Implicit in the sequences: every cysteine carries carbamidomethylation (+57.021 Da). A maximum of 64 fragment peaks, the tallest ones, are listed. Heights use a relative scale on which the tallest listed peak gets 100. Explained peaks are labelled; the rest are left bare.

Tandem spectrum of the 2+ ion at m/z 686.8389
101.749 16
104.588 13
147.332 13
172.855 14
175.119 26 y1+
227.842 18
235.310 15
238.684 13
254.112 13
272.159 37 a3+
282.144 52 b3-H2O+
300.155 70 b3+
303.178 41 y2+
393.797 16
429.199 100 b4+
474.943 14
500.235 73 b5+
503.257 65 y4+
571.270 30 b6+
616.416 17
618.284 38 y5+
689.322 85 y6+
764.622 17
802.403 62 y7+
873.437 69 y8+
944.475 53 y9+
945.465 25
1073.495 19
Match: [Formyl]-ASLEAAIADAEQR
Confidence in the match: strong, 90%
Not ruled out: none found
Elemental formula: C56H93N17O23 | Mass error: +0.2 ppm | Explained intensity: 78% | Taxon: Homo sapiens | Neutral mass: 1371.663 Da

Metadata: Sample source (organism): Homo sapiens. enzyme=trypsin. Note that the data were acquired on Q Exactive Plus with HCD fragmentation.